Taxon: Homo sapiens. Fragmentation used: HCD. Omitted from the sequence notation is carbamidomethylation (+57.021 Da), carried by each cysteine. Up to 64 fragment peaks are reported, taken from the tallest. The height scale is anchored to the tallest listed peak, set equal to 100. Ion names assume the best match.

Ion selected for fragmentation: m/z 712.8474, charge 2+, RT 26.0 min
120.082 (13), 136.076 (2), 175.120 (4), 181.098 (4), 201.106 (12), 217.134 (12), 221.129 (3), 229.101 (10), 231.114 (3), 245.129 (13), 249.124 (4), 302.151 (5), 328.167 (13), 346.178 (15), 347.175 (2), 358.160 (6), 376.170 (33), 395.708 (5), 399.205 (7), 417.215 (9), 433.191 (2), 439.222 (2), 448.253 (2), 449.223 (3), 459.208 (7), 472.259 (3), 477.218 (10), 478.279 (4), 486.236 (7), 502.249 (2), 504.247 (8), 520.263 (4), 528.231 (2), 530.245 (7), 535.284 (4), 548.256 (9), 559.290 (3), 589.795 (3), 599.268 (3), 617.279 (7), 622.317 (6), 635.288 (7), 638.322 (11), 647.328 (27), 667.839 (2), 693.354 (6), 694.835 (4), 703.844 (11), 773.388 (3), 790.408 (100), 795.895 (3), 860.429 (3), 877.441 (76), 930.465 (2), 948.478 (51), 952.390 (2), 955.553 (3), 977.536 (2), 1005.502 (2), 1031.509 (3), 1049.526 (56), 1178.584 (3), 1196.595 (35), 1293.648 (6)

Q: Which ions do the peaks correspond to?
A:
y1 +R	175.12
y4 +TTA	448.25
y5 +S	535.28
y6 +S	622.32
y7 +A	693.35
y8 +P	790.41
y8^2	395.71
y9 +S	877.44
y9^2	439.22
y10 +A	948.48
y11 +T	1049.53
y12 +F	1196.60
y13 +P	1293.65
y13^2	647.33
b2 +MP	229.10
b3 +F	376.17
b4 +T	477.22
b5 +A	548.26
b6 +S	635.29
y8-NH3	773.39
y10-H2O	930.47
y11-H2O	1031.51
y12-H2O	1178.58
y12-H2O^2	589.80
y13-H2O^2	638.32
b3-H2O	358.16
b4-H2O	459.21
b5-H2O	530.25
b6-H2O	617.28
a2	201.11
a4	449.22
a5	520.26
p-H2O^2	703.84
int. PF-CO	217.13
int. FT-CO	221.13
int. FT-H2O	231.11
int. PF	245.13
int. FT	249.12
int. PFT-H2O	328.17
int. PFT	346.18
int. PFTA	417.22
int. PFTAS	504.25
F immonium	120.08

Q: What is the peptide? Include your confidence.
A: MPFTASPASSTTAR
Match confidence: 99%